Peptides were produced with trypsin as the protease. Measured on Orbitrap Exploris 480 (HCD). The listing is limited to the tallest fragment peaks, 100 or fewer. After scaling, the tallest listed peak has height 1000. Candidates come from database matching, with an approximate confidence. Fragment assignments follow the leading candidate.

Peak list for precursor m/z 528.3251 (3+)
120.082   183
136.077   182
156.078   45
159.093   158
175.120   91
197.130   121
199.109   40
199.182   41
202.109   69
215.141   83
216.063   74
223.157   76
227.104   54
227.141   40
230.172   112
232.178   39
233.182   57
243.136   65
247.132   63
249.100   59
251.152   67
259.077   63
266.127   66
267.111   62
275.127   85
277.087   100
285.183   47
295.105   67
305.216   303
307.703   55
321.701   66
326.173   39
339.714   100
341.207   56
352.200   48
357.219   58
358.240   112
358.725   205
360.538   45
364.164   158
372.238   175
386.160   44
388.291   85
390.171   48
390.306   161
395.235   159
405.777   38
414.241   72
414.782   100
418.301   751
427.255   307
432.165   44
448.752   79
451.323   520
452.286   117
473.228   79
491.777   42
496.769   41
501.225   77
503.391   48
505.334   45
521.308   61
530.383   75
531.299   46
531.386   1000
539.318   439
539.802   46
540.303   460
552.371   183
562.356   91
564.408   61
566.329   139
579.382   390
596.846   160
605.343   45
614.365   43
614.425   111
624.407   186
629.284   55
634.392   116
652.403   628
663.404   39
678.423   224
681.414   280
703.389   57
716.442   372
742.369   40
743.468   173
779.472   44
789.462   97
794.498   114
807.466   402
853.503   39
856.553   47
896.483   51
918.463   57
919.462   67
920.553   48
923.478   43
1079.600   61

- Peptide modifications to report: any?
  Yes. Mods: a TMTpro tag on the N-terminus and a TMTpro tag on K8.

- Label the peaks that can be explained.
  y1 (451.323), y2 (552.371), y3 (681.414), y3^2+ (341.207), y4 (794.498), b1 (452.286), b2 (539.318), b3 (652.403), b4 (789.462), b4^2+ (395.235), y3-H2O (663.404), b2-H2O (521.308), b3-H2O (634.392), a3 (624.407), imm(F) (120.082), tag ion (305.216)

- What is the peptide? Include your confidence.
  (tmtpro)-FSIHIETK(tmtpro)
Est. probability: 0.99
Also possible: none

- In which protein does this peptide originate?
  Cytoplasmic phosphatidylinositol transfer protein 1 (Pitpnc1, Q8K4R4), residues 105 to 112.

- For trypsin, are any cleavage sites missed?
  Zero missed sites.

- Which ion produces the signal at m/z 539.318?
  At m/z 539.318: b2, corresponding to the first 2 residues (FS), charge 1+.